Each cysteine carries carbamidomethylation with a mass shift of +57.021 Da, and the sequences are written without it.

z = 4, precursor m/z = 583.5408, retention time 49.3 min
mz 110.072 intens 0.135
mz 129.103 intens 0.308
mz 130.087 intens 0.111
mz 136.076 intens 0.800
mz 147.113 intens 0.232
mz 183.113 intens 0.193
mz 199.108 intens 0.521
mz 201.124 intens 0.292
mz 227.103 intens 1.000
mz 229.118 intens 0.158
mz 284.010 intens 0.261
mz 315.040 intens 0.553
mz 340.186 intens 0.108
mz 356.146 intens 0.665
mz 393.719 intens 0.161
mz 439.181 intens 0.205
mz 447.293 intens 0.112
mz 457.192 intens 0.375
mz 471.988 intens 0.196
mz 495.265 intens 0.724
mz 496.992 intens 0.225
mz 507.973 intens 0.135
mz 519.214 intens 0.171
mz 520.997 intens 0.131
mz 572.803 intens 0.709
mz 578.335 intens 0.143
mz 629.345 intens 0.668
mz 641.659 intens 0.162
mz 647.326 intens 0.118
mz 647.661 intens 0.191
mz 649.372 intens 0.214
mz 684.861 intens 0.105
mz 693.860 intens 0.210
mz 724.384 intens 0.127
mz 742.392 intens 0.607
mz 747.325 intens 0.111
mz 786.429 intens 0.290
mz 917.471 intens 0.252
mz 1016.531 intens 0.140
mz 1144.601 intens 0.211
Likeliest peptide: EVYPEETPELGAVMHAMATKK 99%
Elemental formula: C102H163N25O33S2
Source protein: Glycosaminoglycan xylosylkinase (FAM20B, O75063)
Protein positions: 75-95
Observed mass: 2330.134 Da
Order taken from the database: E1-V2, P4-E6, G11-A12, A18-K20
Annotated peaks:
- 110.072: imm(H)
- 129.103: y1-H2O
- 130.087: y1-NH3
- 136.076: imm(Y)
- 147.113: y1
- 199.108: int(TP)
- 201.124: a2
- 227.103: int(PE)
- 229.118: b2
- 340.186: int(PEL)
- 356.146: int(PEE)
- 393.719: y7²⁺
- 447.293: y4
- 457.192: int(PEET)
- 495.265: y14³⁺
- 572.803: y11²⁺
- 578.335: y5
- 629.345: y12²⁺
- 647.326: y18³⁺
- 647.661: y18³⁺ isotope
- 649.372: y6
- 684.861: y13-H2O²⁺
- 693.860: y13²⁺
- 742.392: y14²⁺
- 747.325: b6
- 786.429: y7
- 917.471: y8
- 1016.531: y9
- 1144.601: y11

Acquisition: The sample was obtained from Homo sapiens. Protease for the digest: trypsin. Fragmentation type: HCD.